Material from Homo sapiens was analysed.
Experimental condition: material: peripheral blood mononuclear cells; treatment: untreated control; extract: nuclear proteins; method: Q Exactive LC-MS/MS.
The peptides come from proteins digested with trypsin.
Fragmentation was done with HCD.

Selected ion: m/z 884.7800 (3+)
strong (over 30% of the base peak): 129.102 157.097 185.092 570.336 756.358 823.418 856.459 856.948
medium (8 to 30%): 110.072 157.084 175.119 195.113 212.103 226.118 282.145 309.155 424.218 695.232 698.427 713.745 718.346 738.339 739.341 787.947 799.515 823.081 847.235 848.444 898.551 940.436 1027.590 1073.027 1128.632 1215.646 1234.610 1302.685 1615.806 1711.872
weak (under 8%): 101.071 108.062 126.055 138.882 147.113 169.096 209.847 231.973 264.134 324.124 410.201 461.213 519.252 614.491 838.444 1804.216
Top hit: SPPPQTSSSAPPNTSSTESLKPLANR via the M+1 peak (75%); alternatively SPPPQTSSSAPPN(deam)TSSTESLKPLANR (10%)
Protein's organism: Homo sapiens
Measured neutral mass: 2651.318 Da (M+1 peak)
Interpreted peaks, assuming the first: 570.336 = y5, 856.459 = y16++, 157.097 = a2, 185.092 = b2, 823.418 = y24+++ isotope, 175.119 = y1, 698.427 = y6, 1215.646 = y11, 940.436 = b10, 1711.872 = y16, 898.551 = y8, 282.145 = b3, 1302.685 = y12, 226.118 = internal-PQ, 195.113 = internal-PP, 212.103 = internal-PN, 823.081 = y24+++, 424.218 = internal-PPQT, 309.155 = internal-PPN, 1128.632 = y10, 1027.590 = y9, 1073.027 = y21++, 264.134 = b3-H2O, 410.201 = internal-PPNT, 101.071 = imm Q, 169.096 = internal-AP